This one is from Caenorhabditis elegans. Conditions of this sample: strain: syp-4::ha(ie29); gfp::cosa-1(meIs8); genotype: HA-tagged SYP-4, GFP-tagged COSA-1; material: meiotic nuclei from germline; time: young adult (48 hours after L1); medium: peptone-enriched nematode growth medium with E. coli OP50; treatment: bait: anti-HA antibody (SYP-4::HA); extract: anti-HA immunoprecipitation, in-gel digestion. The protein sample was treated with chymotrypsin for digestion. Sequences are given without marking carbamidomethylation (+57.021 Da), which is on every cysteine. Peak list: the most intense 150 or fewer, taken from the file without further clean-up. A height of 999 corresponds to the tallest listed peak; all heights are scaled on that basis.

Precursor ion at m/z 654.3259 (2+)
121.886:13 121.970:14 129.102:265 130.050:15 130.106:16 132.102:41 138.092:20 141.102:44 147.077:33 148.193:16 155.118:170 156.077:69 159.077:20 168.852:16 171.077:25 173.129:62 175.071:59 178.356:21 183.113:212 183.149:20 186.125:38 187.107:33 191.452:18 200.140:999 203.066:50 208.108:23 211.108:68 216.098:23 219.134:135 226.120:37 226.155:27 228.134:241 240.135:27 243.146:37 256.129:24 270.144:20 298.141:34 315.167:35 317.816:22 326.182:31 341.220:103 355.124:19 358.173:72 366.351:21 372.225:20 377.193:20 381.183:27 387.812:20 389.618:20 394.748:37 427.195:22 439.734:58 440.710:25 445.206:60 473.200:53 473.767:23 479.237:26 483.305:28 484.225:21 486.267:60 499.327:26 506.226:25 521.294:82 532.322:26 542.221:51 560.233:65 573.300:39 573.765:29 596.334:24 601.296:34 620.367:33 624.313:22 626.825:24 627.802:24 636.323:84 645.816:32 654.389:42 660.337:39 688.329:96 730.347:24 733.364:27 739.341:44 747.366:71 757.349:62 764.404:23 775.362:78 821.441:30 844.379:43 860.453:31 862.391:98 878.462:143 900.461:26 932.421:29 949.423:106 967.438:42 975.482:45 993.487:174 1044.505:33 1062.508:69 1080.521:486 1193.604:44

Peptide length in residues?
13 residues in total.

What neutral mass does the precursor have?
M = (m/z − 1.00728) × 2 = 1306.637 Da.

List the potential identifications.
NLSDGGKDKSSSL
Assignment confidence: 99%
Competing matches: none

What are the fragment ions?
a2: 200.14
y11: 1080.52
b2: 228.13
y10: 993.49
y9: 878.46
y2: 219.13
y6: 636.32
y5: 521.29
int(DGGK): 358.17
y11-H2O: 1062.51
b2-NH3: 211.11
int(SS): 175.07
y9^2: 439.73
int(SD): 203.07
y10-H2O: 975.48
y12: 1193.60
y1: 132.10
int(GK): 186.13
int(GGK): 243.15
b3: 315.17
b3-NH3: 298.14
int(SS-CO): 147.08
p-NH3^2: 645.82
y9-H2O: 860.45
y8: 821.44
int(KDK): 372.23

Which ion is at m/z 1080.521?
m/z 1080.521 is identified as y11, representing the last 11 residues (SDGGKDKSSSL), charge 1+.

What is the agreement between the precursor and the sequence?
The computed m/z is 654.3255; the error is therefore +0.6 ppm.